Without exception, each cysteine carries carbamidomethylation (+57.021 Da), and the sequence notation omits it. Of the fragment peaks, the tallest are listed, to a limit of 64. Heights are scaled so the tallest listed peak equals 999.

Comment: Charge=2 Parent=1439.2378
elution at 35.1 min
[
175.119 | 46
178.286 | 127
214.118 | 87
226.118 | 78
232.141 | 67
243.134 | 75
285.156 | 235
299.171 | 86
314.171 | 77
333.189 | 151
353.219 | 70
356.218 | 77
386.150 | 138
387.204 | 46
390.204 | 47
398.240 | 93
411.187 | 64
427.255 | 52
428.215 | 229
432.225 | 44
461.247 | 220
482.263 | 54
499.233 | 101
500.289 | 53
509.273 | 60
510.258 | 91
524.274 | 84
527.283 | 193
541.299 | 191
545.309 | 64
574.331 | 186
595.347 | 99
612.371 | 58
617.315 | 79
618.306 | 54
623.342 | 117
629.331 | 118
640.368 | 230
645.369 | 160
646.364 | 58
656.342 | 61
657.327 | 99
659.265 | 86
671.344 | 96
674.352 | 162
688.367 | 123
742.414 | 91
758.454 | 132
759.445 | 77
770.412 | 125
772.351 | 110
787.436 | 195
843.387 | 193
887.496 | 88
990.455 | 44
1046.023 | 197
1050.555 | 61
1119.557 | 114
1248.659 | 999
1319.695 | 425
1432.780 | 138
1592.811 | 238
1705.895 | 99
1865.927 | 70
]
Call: VNALELFPQCLCLAPTYELALQTGR
Probability correct: 0.99
Modifications: only the fixed ones
Chemical formula: C128H205N33O38S2
Theoretical neutral mass: 2876.4565 Da
Share of listed intensity explained: 75%
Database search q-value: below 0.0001
Measured neutral mass: 2876.461 Da
Stretches of unproven order: V1-N2, P8-Q9, P15-T16
Fragment annotation: [(175.119, "y1 +R"), (232.141, "y2 +G"), (333.189, "y3 +T"), (461.247, "y4 +Q"), (574.331, "y5 +L"), (645.369, "y6 +A"), (758.454, "y7 +L"), (887.496, "y8 +E"), (1050.555, "y9 +Y"), (1248.659, "y11 +PT"), (1319.695, "y12 +A"), (1432.780, "y13 +L"), (1592.811, "y14 +C"), (1705.895, "y15 +L"), (1865.927, "y16 +C"), (1046.023, "y18²⁺ +PQ"), (1119.557, "y19²⁺ +F"), (214.118, "b2 +VN"), (285.156, "b3 +A"), (398.240, "b4 +L"), (527.283, "b5 +E"), (640.368, "b6 +L"), (787.436, "b7 +F"), (509.273, "b5-H2O"), (510.258, "b5-NH3"), (623.342, "b6-NH3"), (770.412, "b7-NH3"), (612.371, "a6"), (759.445, "a7"), (226.118, "int. PQ"), (243.134, "int. LE"), (299.171, "int. NAL"), (314.171, "int. ALE"), (356.218, "int. LEL"), (386.150, "int. PQC"), (387.204, "int. LCL"), (390.204, "int. ELF"), (427.255, "int. ALEL"), (428.215, "int. NALE"), (499.233, "int. PQCL"), (659.265, "int. PQCLC"), (772.351, "int. PQCLCL")]

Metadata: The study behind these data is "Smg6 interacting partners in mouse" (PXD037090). In terms of species, the sample is from Mus musculus. Sample details: material: chromatoid body from testis; genotype: control (Smg6 floxed, Ngn3-Cre negative); extract: DDX4 immunoprecipitation (chromatoid body isolation). The proteins had been digested by trypsin. Fragmentation by HCD; spectra measured on LTQ Orbitrap Elite.